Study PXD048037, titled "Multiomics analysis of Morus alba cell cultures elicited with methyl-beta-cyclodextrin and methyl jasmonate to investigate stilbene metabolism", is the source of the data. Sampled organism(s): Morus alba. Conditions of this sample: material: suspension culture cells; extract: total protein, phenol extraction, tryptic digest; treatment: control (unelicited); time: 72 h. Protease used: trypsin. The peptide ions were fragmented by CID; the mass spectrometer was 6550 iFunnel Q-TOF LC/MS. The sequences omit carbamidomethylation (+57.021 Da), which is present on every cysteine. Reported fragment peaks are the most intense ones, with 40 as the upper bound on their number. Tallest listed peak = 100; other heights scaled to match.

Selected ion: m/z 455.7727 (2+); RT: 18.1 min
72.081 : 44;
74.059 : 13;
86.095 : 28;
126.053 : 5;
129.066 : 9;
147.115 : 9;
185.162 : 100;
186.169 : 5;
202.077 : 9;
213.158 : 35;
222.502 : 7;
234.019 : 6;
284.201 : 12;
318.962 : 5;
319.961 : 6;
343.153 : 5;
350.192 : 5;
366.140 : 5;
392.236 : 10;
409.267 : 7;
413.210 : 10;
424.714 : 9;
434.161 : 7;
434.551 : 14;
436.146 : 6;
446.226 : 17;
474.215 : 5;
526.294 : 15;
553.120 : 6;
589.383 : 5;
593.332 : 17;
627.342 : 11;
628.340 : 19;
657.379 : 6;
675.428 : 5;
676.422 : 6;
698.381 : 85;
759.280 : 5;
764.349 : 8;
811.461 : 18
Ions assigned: y1+ (147.12), y3+ (413.21), y4+ (526.29), y5+ (627.34), y6+ (698.38), y7+ (811.46), b2+ (213.16), a2+ (185.16), Imm-V (72.08), Imm-T (74.06), Imm-L/I (86.10)
Rank 1: VLATLHEK (confident)
Modified residues: none
Elemental formula: C41H71N11O12
Theoretical neutral mass: 909.5284 Da
Error: +2.7 ppm
Explained intensity: 62%
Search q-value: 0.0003
Protein match: glutathione transferase (L484_009075, W9QWQ9)
Position in protein: 18-25
Observed mass: 909.531 Da
Order not shown by the fragments: H6-E7